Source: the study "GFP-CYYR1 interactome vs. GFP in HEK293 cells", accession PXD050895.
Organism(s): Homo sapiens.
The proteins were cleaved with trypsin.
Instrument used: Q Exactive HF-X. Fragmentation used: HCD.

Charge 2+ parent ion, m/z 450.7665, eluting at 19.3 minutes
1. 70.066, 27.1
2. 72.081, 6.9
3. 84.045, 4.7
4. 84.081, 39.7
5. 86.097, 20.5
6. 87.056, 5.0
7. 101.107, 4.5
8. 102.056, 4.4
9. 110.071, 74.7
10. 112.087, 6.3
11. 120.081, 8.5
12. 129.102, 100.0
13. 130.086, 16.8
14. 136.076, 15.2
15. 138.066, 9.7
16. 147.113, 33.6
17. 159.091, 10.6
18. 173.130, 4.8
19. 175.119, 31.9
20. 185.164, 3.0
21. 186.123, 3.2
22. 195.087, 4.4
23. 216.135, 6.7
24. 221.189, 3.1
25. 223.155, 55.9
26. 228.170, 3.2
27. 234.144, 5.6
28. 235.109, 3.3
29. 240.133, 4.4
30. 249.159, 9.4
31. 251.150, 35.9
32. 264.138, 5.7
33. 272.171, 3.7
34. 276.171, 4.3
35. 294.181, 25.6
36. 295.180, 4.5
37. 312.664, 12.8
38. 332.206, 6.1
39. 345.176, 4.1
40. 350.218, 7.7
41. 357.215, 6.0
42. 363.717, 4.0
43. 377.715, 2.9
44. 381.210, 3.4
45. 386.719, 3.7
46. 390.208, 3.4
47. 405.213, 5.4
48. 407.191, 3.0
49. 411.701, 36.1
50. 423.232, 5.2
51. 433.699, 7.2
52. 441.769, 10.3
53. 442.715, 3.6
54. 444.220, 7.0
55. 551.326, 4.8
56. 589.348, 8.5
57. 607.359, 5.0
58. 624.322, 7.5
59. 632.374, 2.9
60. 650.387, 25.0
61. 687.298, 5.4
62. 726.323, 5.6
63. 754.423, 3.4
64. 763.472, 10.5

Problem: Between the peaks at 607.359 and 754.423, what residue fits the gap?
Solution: Observed difference: 147.064. Matching residue: phenylalanine (F). Residue mass: 147.068.

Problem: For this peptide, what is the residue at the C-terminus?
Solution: It is lysine (K).

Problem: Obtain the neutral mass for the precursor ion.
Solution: Applying (m/z − 1.00728) × 2 yields 899.518 Da.

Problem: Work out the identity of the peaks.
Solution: {"147.113": "y1", "294.181": "y2", "650.387": "y5", "763.472": "y6", "251.150": "b2", "350.218": "b3", "607.359": "b5", "754.423": "b6", "377.715": "b6^2", "129.102": "y1-H2O", "130.086": "y1-NH3", "276.171": "y2-H2O", "405.213": "y3-H2O", "632.374": "y5-H2O", "332.206": "b3-H2O", "589.348": "b5-H2O", "223.155": "a2", "228.170": "internal-VK", "357.215": "internal-VKE", "72.081": "Imm-V", "84.045": "Imm-E-H2O", "84.081": "Imm-K-NH3", "86.097": "Imm-L/I", "101.107": "Imm-K", "102.056": "Imm-E", "110.071": "Imm-H", "120.081": "Imm-F"}

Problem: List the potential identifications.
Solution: HIVKEFK (prob. 99%)

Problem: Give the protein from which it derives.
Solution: Stress-70 protein, mitochondrial (HSPA9, P38646), residues 285 to 291.